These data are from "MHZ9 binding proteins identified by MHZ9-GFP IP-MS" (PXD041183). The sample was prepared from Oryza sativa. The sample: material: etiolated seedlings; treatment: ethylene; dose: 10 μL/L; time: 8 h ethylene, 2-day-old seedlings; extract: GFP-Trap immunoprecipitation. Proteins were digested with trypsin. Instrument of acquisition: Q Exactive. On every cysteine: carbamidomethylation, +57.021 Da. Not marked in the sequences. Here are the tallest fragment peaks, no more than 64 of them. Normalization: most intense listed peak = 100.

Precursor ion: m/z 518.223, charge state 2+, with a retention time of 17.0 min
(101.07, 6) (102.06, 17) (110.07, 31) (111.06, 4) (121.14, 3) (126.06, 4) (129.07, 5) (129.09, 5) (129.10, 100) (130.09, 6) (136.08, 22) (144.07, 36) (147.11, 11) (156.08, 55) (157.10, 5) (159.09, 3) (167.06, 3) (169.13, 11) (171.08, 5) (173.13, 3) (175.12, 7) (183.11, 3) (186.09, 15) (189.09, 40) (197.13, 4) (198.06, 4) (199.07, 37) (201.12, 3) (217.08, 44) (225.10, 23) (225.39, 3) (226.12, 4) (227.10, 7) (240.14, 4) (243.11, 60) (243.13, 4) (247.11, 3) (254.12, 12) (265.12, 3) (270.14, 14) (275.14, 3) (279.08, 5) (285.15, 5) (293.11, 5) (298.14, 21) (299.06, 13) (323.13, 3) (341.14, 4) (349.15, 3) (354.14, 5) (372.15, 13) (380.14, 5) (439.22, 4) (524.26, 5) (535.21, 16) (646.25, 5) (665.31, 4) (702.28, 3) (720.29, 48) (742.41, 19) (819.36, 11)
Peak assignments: Q immonium at 101.07; E immonium at 102.06; H immonium at 110.07; internal VG-CO at 129.10; Y immonium at 136.08; y1 at 156.08; internal VG at 157.10; internal TV-CO at 173.13; internal TV-H2O at 183.11; internal GQ at 186.09; a2 at 189.09; b2-H2O at 199.07; internal TV at 201.12; b2 at 217.08; y2-H2O at 225.10; y2 at 243.11; internal YE-CO at 265.12; internal VGQ at 285.15; internal YE at 293.11; b3-H2O at 298.14; y5-H2O 2+ at 323.13; internal GQY at 349.15; y3-H2O at 354.14; y3 at 372.15; internal YES at 380.14; y4 at 535.21; y5-NH3 at 646.25; y6-H2O at 702.28; y6 at 720.29; y7 at 819.36
Plausible peptides:
  DTVGQYESH: near certain
Modified residues: none
Molecular formula: C43H62N12O18
Theoretical neutral mass: 1034.4305 Da
Matched intensity: 74%
Bonds covered: 6 of 8
Measured neutral mass: 1034.431 Da
Residues whose order the peaks leave open: D1-T2, G4-Q5